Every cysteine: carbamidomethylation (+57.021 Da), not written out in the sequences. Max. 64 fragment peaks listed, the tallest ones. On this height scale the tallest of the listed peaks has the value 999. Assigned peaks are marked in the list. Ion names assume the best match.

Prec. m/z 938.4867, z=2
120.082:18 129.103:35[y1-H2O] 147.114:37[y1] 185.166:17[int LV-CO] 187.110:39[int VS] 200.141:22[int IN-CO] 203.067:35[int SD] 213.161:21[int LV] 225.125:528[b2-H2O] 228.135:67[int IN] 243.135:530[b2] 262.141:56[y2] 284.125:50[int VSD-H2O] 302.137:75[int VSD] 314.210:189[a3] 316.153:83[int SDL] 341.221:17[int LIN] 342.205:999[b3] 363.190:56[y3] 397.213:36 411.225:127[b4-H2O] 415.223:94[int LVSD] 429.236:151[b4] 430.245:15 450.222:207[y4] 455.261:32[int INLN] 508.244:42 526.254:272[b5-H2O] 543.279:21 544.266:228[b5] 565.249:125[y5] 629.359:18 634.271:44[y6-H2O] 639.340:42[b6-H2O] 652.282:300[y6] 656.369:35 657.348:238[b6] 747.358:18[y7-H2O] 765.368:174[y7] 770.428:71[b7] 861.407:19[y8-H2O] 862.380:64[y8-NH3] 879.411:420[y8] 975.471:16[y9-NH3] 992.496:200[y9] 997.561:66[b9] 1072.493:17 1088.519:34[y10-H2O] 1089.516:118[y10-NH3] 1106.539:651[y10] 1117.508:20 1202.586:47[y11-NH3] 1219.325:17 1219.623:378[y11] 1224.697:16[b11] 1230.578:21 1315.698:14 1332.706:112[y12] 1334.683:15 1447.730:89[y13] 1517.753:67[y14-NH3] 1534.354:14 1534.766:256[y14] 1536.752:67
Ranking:
#1 [+42.0106]-SLVSDLINLNLSDSTDK, very strong, 99%
PTMs: acetylation on the N-terminus | Theoretical neutral mass: 1874.9473 Da | Precursor mass error: +6.2 ppm | Intensity explained: 95% | Bond coverage: 15 of 16 | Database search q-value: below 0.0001 | From protein: Glutamine synthetase cytosolic isozyme 1-1 (GLN1-1, Q56WN1) | Location: 2-18 | Protein's organism: Arabidopsis thaliana | Observed mass: 1874.959 Da

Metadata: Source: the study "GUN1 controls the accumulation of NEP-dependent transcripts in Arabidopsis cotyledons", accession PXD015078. The sample analysed here came from Arabidopsis thaliana. The proteins were cleaved with trypsin. Instrument of acquisition: Q Exactive.